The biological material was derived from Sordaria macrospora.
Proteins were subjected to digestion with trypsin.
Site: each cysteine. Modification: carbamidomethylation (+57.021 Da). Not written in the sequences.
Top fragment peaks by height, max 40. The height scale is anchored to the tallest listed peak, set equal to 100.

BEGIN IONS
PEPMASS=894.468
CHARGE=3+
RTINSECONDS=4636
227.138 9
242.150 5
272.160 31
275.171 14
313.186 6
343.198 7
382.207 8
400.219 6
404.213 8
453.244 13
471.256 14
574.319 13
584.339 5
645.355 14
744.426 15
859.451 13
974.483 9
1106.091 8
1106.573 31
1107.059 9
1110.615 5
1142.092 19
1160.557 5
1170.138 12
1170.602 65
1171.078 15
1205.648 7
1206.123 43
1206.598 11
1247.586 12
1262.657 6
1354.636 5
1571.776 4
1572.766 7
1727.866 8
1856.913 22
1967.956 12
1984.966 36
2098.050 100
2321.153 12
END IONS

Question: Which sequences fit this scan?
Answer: SALAGAILQERPNISWDDVAGLEGAK
ID confidence: 99%

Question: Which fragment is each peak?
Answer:
242.150	int LQ
272.160	b3
275.171	y3
313.186	int ALAG
343.198	b4
382.207	b5-H2O
400.219	b5
404.213	y4
453.244	b6-H2O
471.256	b6
574.319	y6
584.339	b7
645.355	y7
744.426	y8
859.451	y9
974.483	y10
1110.615	b11
1160.557	y11
1247.586	y12
1571.776	y15
1727.866	y16
1856.913	y17
1967.956	y18-NH3
1984.966	y18
2098.050	y19